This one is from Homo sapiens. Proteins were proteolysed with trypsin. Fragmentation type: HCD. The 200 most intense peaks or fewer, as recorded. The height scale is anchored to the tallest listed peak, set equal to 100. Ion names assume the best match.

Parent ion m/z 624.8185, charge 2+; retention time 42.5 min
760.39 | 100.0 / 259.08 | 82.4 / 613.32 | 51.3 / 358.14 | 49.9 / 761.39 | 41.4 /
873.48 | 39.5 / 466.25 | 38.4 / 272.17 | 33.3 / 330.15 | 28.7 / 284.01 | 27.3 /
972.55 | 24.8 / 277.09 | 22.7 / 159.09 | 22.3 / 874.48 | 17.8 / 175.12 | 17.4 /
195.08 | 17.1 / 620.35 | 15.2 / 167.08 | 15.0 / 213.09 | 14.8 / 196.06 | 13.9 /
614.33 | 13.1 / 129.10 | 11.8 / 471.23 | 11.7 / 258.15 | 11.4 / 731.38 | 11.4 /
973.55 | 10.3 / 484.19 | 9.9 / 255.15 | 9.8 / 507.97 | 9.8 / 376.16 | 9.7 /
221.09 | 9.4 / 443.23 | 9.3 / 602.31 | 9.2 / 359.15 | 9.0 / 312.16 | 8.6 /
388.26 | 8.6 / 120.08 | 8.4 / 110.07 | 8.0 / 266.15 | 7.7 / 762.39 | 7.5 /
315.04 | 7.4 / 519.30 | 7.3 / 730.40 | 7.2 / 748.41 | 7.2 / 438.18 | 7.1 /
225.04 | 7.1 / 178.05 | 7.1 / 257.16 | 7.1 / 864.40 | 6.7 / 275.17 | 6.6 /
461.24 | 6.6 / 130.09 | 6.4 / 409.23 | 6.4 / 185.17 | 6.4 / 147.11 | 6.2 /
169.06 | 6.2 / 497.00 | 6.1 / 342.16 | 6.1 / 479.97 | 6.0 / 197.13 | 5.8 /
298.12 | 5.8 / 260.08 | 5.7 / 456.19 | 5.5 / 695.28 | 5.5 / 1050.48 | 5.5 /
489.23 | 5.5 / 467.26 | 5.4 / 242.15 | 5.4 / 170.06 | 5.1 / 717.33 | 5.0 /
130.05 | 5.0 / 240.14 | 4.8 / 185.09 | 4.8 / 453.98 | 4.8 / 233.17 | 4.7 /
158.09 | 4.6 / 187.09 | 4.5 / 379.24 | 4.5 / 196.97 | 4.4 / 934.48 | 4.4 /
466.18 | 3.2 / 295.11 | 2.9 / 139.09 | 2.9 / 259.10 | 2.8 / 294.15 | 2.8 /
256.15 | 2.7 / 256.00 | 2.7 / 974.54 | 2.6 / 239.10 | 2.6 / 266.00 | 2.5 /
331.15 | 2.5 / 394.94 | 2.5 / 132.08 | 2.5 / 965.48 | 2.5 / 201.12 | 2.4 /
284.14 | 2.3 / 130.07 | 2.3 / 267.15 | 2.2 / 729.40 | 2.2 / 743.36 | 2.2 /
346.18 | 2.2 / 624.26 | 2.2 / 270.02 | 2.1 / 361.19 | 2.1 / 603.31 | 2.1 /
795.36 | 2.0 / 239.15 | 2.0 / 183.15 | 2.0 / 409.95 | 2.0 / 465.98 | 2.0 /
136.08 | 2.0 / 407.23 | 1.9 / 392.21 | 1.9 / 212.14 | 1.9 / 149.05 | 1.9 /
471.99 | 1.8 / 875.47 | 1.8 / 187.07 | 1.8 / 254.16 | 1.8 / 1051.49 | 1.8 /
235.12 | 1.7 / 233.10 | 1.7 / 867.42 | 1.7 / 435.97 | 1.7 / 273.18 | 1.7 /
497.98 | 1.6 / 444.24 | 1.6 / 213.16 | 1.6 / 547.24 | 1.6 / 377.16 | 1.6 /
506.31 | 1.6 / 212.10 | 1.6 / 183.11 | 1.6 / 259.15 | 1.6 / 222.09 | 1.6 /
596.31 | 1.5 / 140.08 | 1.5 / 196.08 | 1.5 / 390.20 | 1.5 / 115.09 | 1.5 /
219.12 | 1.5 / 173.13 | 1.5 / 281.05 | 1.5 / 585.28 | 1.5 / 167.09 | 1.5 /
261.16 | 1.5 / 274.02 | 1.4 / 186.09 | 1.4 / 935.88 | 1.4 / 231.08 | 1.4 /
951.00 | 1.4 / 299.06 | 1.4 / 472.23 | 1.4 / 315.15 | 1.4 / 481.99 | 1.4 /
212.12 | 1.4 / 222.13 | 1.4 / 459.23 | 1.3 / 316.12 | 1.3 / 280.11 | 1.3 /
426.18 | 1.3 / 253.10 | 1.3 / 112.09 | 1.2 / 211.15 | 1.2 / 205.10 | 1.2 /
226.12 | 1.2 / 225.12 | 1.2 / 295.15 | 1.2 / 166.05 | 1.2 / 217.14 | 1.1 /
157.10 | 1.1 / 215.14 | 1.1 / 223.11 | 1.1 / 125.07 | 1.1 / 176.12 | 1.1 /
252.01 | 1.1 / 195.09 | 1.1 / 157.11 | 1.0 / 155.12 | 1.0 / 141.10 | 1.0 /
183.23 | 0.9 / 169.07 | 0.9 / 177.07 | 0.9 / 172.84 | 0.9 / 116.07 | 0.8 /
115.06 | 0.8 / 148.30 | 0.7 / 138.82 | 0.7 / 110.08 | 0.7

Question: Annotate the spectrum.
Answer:
- 760.39: y6
- 259.08: b2-H2O
- 613.32: y5
- 358.14: b3-H2O
- 761.39: y6 iso1
- 873.48: y7
- 466.25: y4
- 272.17: y2
- 972.55: y8
- 277.09: b2
- 874.48: y7 iso1
- 175.12: y1
- 213.09: b2-CH4SO
- 614.33: y5 iso1
- 471.23: b4-H2O
- 973.55: y8 iso1
- 255.15: y2-NH3
- 376.16: b3
- 359.15: b3-H2O iso1
- 312.16: b3-CH4SO
- 120.08: Imm-F
- 110.07: Imm-H
- 409.23: y3
- 185.17: int(VI-CO)
- 342.16: int(FGH)
- 260.08: b2-H2O iso1
- 489.23: b8++
- 467.26: y4 iso1
- 233.17: int(IF-CO)
- 158.09: y1-NH3
- 256.15: y2-NH3 iso1
- 267.15: int(FF-CO)
- 743.36: y6-NH3
- 392.21: y3-NH3
- 254.16: y2-H2O
- 235.12: int(HP)
- 273.18: y2 iso1
- 213.16: int(VI)
- 167.09: int(GH-CO)
- 261.16: int(IF)
- 472.23: b4-H2O iso1
- 112.09: Imm-R-NH3
- 205.10: int(FG)
- 295.15: int(FF)
- 176.12: y1 iso1
- 195.09: int(GH)
- 157.11: y1-H2O

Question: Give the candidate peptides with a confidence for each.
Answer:
#1 EM[+15.9949]VIFFGHPR, probability 99%

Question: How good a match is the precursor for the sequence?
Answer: Calc. m/z 624.8133, error +8.3 ppm.